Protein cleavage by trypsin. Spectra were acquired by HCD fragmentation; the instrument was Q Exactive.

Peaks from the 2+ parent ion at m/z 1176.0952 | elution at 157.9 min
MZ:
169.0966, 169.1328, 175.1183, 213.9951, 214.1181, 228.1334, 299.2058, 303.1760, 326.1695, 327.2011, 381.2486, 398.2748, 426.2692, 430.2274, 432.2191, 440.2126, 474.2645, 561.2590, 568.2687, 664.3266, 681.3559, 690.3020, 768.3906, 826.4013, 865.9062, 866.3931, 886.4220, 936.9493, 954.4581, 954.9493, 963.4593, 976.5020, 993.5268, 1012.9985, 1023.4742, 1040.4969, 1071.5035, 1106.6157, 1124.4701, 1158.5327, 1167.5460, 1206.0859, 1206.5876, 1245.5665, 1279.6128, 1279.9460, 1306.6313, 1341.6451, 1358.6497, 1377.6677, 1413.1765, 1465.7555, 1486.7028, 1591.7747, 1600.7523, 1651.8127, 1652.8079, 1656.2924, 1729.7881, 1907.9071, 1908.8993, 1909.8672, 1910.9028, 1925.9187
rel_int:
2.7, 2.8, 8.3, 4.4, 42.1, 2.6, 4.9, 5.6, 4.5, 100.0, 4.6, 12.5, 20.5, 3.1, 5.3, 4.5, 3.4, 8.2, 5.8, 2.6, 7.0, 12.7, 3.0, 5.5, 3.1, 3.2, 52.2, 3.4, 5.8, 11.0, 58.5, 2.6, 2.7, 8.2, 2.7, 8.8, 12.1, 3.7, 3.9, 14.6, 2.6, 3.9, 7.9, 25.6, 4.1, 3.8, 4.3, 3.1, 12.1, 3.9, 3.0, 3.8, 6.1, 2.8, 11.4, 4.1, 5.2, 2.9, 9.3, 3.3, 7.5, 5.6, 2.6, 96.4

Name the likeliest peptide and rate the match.
1) VNLVPVENQLSSGQPVEEEQR 99%

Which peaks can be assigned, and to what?
y1 = 175.1183, b2 = 214.1181, int NL = 228.1334, a3 = 299.2058, y2 = 303.1760, int PVE = 326.1695, b3 = 327.2011, a4 = 398.2748, b4 = 426.2692, y3 = 432.2191, int PVEN = 440.2126, y4 = 561.2590, int PVENQ = 568.2687, int PVENQL = 681.3559, y5 = 690.3020, y7 = 886.4220, y17-H2O++ = 954.4581, y17-NH3++ = 954.9493, y17++ = 963.4593, b9-NH3 = 976.5020, b9 = 993.5268, y18++ = 1012.9985, y9 = 1071.5035, b10 = 1106.6157, y10 = 1158.5327, y11 = 1245.5665, y12 = 1358.6497, b14 = 1465.7555, y13 = 1486.7028, y14 = 1600.7523, y15 = 1729.7881, y17-H2O = 1907.9071, y17-NH3 = 1908.8993, y17 = 1925.9187

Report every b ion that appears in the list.
b2, b3, b4, b9, b10 and b14.

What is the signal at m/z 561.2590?
Identity of m/z 561.2590: y4 - the last 4 residues (EEQR), charge 1+.

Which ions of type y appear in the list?
y1, y2, y3, y4, y5, y7, y9, y10, y11, y12, y13, y14, y15, y17 and y18.

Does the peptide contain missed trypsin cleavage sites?
Missed sites: 0.